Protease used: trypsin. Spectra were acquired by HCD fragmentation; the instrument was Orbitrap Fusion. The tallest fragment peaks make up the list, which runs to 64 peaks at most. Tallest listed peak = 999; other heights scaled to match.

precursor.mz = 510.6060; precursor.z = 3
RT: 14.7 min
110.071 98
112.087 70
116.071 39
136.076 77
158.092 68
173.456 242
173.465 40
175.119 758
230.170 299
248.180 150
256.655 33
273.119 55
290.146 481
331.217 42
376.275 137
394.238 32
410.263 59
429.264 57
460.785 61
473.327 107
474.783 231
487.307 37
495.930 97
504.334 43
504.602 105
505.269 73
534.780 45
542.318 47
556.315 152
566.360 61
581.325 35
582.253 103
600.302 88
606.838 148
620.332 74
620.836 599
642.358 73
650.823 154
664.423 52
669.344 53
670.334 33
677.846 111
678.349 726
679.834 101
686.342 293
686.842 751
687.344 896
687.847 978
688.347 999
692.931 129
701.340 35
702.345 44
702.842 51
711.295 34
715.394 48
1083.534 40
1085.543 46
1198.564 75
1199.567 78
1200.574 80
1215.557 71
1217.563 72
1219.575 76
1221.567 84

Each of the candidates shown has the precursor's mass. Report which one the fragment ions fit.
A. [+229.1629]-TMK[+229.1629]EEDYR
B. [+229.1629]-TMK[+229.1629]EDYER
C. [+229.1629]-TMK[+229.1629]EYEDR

The answer is C. Matched b and y ions: 9 for A, 9 for B and 12 for C.

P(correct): 99%
Interpreted peaks:
175.12,y1
290.15,y2
582.25,y4
711.30,y5
534.78,y6^2+
600.30,y7^2+
331.22,b1
410.26,b3^2+
474.78,b4^2+
556.32,b5^2+
620.84,b6^2+
678.35,b7^2+
158.09,y1-NH3
273.12,y2-NH3
669.34,b7-H2O^2+
504.60,parent-H2O^3+
112.09,R-NH3 immonium
136.08,Y immonium
230.17,cleaved tag